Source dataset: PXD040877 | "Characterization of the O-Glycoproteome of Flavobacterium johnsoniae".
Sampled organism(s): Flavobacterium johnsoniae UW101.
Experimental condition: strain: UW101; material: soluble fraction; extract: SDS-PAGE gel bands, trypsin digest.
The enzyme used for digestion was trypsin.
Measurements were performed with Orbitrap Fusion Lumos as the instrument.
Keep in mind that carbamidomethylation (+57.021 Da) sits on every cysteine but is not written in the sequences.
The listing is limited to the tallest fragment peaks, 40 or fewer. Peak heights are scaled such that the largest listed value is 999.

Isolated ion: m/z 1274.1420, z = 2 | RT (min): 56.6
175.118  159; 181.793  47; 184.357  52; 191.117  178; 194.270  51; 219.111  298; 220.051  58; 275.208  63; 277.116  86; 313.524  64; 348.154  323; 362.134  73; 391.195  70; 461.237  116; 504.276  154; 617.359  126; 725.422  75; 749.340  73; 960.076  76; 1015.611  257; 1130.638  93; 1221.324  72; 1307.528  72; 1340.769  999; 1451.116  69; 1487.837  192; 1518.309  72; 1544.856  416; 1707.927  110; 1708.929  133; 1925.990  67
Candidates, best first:
* AFELYDTYGFPIDLTALILSER, 99%
Modifications: none | Theoretical neutral mass: 2546.2945 Da | Precursor mass error: -9.8 ppm | Source protein: Alanine--tRNA ligase (alaS, A5FIP9) | Species: Flavobacterium johnsoniae | Residues the ladder does not order: A1-F2, Y5-T7, P11-I12, L14-L17, S20-E21
Peak identities:
| m/z | ion |
|---|---|
| 175.12 | y1 |
| 391.20 | y3 |
| 504.28 | y4 |
| 617.36 | y5 |
| 1015.61 | y9 |
| 1130.64 | y10 |
| 1340.77 | y12 |
| 1487.84 | y13 |
| 1544.86 | y14 |
| 1707.93 | y15 |
| 219.11 | b2 |
| 348.15 | b3 |
| 461.24 | b4 |
| 191.12 | a2 |
| 277.12 | FE internal |
| 1708.93 | y15 isotope |